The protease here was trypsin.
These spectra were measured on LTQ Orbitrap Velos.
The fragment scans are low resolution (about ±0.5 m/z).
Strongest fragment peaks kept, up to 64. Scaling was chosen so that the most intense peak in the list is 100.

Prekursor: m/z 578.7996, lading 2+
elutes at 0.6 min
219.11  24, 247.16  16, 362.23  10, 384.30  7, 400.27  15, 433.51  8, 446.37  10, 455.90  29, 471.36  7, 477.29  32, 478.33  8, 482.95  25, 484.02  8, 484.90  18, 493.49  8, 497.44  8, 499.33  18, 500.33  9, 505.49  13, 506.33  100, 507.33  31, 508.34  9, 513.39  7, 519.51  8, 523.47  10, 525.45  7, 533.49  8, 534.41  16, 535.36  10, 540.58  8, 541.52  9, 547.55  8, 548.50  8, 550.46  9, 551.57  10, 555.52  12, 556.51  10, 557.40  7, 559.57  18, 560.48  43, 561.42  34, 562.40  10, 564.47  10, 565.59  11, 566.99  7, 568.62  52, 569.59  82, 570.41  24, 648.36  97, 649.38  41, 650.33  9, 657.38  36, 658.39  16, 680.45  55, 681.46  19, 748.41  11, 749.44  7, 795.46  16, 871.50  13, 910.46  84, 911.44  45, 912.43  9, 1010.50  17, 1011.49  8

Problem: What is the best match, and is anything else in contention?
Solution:
* FVDDPHTVVK (prob. 99%)

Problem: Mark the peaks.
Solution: 446.37 -> y4; 680.45 -> y6; 795.46 -> y7; 910.46 -> y8; 455.90 -> y8²⁺; 505.49 -> y9²⁺; 247.16 -> b2; 362.23 -> b3; 477.29 -> b4; 1010.50 -> b9; 219.11 -> a2; 569.59 -> prec-H2O²⁺; 478.33 -> b4 isotope; 681.46 -> y6 isotope; 1011.49 -> b9 isotope

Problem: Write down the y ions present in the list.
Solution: y4, y6, y7, y8 and y9.